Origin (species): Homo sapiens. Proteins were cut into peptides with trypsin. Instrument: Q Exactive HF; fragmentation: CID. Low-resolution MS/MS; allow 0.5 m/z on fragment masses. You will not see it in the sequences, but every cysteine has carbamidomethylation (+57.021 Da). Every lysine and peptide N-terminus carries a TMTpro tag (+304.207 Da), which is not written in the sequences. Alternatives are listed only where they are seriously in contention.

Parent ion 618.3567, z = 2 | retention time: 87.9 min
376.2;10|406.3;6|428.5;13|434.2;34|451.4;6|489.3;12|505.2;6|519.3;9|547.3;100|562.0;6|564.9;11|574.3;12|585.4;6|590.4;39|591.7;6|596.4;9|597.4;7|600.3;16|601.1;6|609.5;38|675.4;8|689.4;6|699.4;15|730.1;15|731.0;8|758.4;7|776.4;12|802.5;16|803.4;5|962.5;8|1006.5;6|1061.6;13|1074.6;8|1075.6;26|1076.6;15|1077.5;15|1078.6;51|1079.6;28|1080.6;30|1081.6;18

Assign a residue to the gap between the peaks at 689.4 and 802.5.
Gap: 113.1 | Match: leucine or isoleucine (L/I) | Residue mass: 113.1

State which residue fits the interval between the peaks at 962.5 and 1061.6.
The residue mass of valine (V) is 99.1, which matches the gap of 99.1.

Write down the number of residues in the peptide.
The peptide is 7 residues long.

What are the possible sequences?
1. ELQTWVR, 0.95

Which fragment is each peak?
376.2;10 unknown|406.3;6 a1|428.5;13 unknown|434.2;34 b1|451.4;6 unknown|489.3;12 unknown|505.2;6 unknown|519.3;9 a2|547.3;100 b2|562.0;6 unknown|564.9;11 unknown|574.3;12 unknown|585.4;6 unknown|590.4;39 unknown|591.7;6 unknown|596.4;9 unknown|597.4;7 unknown|600.3;16 unknown|601.1;6 unknown|609.5;38 prec-H2O²⁺|675.4;8 b3|689.4;6 y5|699.4;15 unknown|730.1;15 unknown|731.0;8 unknown|758.4;7 b4-H2O|776.4;12 b4|802.5;16 y6|803.4;5 y6 isotope|962.5;8 b5|1006.5;6 unknown|1061.6;13 b6|1074.6;8 unknown|1075.6;26 unknown|1076.6;15 unknown|1077.5;15 unknown|1078.6;51 unknown|1079.6;28 unknown|1080.6;30 unknown|1081.6;18 unknown